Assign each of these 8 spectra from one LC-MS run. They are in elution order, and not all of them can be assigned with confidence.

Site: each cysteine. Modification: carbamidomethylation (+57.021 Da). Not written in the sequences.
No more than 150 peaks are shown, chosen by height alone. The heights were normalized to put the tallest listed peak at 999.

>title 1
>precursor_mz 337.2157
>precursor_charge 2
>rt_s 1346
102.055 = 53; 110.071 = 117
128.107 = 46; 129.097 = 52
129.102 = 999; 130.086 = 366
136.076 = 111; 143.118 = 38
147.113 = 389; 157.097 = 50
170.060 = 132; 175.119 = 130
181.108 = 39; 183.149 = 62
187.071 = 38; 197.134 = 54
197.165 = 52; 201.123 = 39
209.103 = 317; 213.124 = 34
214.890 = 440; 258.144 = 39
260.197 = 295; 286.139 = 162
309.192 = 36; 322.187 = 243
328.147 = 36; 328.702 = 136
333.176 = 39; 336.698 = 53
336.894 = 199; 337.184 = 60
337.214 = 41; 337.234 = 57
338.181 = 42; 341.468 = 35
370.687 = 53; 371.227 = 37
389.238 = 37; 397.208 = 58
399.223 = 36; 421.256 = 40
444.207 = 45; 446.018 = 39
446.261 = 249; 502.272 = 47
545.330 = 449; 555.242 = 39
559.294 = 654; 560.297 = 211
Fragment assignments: none made
Potential peptides: no peptide assigned

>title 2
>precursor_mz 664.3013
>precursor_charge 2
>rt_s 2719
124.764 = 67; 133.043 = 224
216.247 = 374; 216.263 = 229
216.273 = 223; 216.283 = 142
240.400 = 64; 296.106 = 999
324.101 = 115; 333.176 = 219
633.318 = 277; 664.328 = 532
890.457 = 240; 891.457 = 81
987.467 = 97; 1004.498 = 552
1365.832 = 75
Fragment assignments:
- a1, 133.043
- a2, 296.106
- b2, 324.101
- y3, 333.176
- y6, 633.318
- y9, 890.457
- y9 13C, 891.457
- y10-NH3, 987.467
- y10, 1004.498
Potential peptides:
1. CYNGSISNVGEK (90%)

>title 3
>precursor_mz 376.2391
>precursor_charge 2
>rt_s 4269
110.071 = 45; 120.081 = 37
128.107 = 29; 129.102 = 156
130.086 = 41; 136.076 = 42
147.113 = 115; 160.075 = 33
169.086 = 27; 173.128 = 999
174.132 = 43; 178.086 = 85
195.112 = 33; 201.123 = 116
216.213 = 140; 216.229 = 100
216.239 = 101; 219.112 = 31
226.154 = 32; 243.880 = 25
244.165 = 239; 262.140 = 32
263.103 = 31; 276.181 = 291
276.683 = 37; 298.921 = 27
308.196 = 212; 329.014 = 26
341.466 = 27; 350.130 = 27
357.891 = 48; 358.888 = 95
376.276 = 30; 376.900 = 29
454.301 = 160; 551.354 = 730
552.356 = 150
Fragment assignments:
- y1-H2O, 129.102
- y1-NH3, 130.086
- y1, 147.113
- a2, 173.128
- a2 13C, 174.132
- internal PP, 195.112
- b2, 201.123
- y2-H2O, 226.154
- y2, 244.165
- y5²⁺, 276.181
- y5²⁺ 13C, 276.683
- internal LPP, 308.196
- y4, 454.301
- y5, 551.354
- y5 13C, 552.356
Potential peptides:
1. SLPPLPK (60%)
2. none of these (40%)

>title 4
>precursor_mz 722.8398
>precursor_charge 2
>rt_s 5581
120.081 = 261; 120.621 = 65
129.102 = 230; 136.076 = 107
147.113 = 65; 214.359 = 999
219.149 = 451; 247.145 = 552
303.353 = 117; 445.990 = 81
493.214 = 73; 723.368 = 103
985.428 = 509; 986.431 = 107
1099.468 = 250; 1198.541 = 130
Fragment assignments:
- immonium F, 120.081
- y1-H2O, 129.102
- immonium Y, 136.076
- y1, 147.113
- a2, 219.149
- b2, 247.145
- y8²⁺, 493.214
- y8, 985.428
- y8 13C, 986.431
- y9, 1099.468
- y10, 1198.541
Potential peptides:
1. VFVNPNDDYSFK (90%)

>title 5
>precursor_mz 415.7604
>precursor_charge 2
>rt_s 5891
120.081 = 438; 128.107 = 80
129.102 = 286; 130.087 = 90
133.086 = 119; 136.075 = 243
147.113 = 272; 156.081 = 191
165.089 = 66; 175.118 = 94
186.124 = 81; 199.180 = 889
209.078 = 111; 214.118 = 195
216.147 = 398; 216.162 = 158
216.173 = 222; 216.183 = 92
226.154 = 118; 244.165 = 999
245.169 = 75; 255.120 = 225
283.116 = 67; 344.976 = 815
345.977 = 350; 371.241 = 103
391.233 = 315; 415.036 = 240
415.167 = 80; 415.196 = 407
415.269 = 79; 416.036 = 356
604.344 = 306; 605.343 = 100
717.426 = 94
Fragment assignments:
- immonium F, 120.081
- y1-H2O, 129.102
- y1-NH3, 130.087
- y1, 147.113
- internal NV-CO, 186.124
- a2, 199.180
- internal NV, 214.118
- y2-H2O, 226.154
- y2, 244.165
- y2 13C, 245.169
- y3, 391.233
- y5, 604.344
- y5 13C, 605.343
- y6, 717.426
Potential peptides:
1. LINVFPK (90%)

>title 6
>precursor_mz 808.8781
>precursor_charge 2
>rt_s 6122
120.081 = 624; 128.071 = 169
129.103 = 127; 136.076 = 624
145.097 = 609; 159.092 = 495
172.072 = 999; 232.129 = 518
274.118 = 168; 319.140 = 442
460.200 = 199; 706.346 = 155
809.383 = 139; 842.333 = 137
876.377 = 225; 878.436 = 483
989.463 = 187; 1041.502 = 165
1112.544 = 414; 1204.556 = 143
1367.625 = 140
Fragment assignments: none made
Potential peptides: not identified

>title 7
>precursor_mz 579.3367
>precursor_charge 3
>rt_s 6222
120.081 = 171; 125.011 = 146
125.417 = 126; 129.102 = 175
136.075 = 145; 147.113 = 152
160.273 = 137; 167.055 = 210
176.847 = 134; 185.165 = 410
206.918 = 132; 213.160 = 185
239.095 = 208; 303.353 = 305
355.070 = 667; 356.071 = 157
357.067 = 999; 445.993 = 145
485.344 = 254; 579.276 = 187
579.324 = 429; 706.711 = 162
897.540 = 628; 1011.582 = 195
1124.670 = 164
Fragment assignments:
- y1-H2O, 129.102
- y1, 147.113
- a2, 185.165
- b2, 213.160
- y4, 485.344
- y8, 897.540
- y9, 1011.582
- y10, 1124.670
Potential peptides:
1. VIGGGEVLNPISDPIKK (90%)

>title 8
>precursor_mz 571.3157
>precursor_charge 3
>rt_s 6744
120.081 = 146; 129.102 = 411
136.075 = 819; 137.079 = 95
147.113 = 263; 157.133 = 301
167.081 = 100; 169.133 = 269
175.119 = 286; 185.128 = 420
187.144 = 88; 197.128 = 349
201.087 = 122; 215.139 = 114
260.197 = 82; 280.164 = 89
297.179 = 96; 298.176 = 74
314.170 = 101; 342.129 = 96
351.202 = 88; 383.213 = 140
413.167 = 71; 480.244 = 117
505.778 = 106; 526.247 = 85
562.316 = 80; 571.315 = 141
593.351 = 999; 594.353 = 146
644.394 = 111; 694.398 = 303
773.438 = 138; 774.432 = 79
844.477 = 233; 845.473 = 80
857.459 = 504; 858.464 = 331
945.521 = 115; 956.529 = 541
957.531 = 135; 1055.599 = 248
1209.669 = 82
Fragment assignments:
- immonium Y, 136.075
- immonium Y 13C, 137.079
- a2, 157.133
- y1, 175.119
- b2, 185.128
- internal TL-CO, 187.144
- internal TL-H2O, 197.128
- internal AE, 201.087
- internal TL, 215.139
- y5²⁺, 297.179
- b3, 314.170
- y3, 383.213
- b5-H2O, 526.247
- p³⁺, 571.315
- y5, 593.351
- y5 13C, 594.353
- y6, 694.398
- y7, 857.459
- y7 13C, 858.464
- y8, 956.529
- y8 13C, 957.531
- y9, 1055.599
Potential peptides:
1. IAEETLVVYTPIAHR (99%)

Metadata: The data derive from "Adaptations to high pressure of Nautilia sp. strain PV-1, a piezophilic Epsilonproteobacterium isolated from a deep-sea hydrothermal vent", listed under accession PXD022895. The sample was prepared from Nautilia sp. PV-1. Cells lysed in Laemmli buffer with sonication and urea, SDS-PAGE gel bands trypsin-digested, peptides desalted on a precolumn and separated on a 75 µm nano column; label-free spectral counting on Q Exactive HF with nanoelectrospray. Sample conditions: strain: PV-1; material: cells; genome: NZ_CP026530. The protease here was trypsin. These spectra were measured on Q Exactive HF.